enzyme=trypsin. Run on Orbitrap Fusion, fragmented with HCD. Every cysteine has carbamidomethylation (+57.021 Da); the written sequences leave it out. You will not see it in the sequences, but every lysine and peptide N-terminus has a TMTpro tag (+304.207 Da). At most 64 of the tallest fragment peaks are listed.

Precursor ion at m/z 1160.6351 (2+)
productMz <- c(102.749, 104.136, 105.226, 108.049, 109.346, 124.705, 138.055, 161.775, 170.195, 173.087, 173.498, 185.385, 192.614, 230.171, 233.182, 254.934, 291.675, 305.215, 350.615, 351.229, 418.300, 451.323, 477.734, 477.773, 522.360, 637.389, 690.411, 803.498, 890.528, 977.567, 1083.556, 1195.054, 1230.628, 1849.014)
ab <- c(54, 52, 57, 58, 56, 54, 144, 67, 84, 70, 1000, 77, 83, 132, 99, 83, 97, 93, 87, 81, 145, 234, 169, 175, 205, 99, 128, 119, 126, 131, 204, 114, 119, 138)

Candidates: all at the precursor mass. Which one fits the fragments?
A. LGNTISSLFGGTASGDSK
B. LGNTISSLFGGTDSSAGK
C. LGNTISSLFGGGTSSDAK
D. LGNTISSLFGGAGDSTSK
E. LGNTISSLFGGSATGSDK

Which one? C, LGNTISSLFGGGTSSDAK.

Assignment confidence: almost certain
Ion assignments: {"451.323": "y1", "522.360": "y2", "637.389": "y3", "1083.556": "y9", "1230.628": "y10", "418.300": "b1", "690.411": "b4", "803.498": "b5", "890.528": "b6", "977.567": "b7", "305.215": "cleaved tag"}